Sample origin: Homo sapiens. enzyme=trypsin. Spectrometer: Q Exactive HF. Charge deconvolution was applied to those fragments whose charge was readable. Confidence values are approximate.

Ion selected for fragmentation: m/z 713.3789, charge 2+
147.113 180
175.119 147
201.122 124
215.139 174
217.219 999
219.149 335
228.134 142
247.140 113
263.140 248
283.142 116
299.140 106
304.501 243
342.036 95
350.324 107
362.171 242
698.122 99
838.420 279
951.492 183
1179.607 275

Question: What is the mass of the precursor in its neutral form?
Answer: The expression (m/z − 1.00728) × 2 evaluates to 1424.743 Da.

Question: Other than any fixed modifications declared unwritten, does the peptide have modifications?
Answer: No, nothing to report.

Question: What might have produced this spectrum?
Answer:
- FVDILTNWYVR: 0.99

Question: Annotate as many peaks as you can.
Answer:
175.119: y1
219.149: a2
247.140: b2
362.171: b3
838.420: y6
951.492: y7
1179.607: y9

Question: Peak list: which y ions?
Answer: y1, y6, y7 and y9.

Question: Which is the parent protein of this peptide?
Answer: Isoleucine--tRNA ligase, cytoplasmic (IARS1, P41252), residues 726 to 736.